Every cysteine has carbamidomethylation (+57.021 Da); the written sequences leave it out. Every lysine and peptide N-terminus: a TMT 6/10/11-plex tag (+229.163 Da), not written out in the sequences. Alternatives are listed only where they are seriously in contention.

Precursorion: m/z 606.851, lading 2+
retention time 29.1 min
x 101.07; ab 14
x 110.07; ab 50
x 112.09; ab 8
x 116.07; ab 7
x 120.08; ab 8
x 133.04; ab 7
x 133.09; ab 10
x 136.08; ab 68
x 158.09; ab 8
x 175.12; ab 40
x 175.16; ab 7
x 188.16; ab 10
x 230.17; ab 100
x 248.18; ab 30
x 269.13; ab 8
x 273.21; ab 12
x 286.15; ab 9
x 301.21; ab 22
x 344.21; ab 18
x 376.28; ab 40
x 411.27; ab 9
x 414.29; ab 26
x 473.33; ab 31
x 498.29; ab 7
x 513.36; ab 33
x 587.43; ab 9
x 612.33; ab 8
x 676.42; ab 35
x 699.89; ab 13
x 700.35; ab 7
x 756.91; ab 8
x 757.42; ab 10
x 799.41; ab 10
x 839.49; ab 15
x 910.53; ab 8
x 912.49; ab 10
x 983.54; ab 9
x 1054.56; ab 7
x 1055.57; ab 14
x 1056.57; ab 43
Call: ALVYYAQR
How sure: high
PTMs: only the fixed ones | Formula: C54[13C]4H90N13[15N]O14 | Calculated monoisotopic mass: 1211.6865 Da | Intensity explained: 53% | Backbone bonds with an ion: 7 of 7 | Protein's organism: Homo sapiens | Measured neutral mass: 1211.687 Da
Explained peaks:
101.07 Imm-Q
112.09 Imm-R-NH3
136.08 Imm-Y
158.09 y1-NH3
175.12 y1
230.17 cleaved tag
273.21 a1
286.15 y2-NH3
301.21 b1
414.29 b2
513.36 b3
676.42 b4
799.41 y6
839.49 b5
910.53 b6
912.49 y7

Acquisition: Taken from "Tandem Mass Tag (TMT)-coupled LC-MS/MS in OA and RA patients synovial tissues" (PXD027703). Derived from Homo sapiens. The sample: run type: fraction series; material: synovial tissue; mixed groups: rheumatoid arthritis pools and osteoarthritis pools; extract: high pH reversed-phase peptide fraction. Digestion protease: trypsin. Tandem mass spectra were obtained on Q Exactive by means of HCD fragmentation.